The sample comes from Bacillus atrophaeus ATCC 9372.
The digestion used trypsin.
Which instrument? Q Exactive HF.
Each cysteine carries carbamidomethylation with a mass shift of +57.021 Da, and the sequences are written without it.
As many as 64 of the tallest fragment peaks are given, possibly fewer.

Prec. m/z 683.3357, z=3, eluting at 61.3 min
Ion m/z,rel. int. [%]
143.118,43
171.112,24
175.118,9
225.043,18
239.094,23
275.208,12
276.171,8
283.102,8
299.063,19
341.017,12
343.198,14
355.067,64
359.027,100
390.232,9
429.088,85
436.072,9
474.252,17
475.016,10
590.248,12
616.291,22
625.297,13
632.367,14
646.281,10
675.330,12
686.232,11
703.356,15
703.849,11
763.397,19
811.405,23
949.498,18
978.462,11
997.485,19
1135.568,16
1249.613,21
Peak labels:
  275.21 y2
  390.23 y3
  632.37 y5
  763.40 y6
  949.50 y8
  1135.57 y10
  1249.61 y11
  625.30 y11(2+)
  703.36 y13(2+)
  171.11 b2
  616.29 y11-18(2+)
  143.12 a2
Peptide: GLEQGSAGVNGESVMLEDKK
ID confidence: 90%
Formula: C84H142N24O33S; Calculated mass: 2046.9892 Da; Precursor error: -1.9 ppm; Matched intensity: 31%; Backbone bonds with an ion: 9 of 19; Protein's organism: Bacillus atrophaeus; Residues the ladder does not order: G1-L2, E3-A7, G8-V9, G11-E12, S13-V14, L16-E17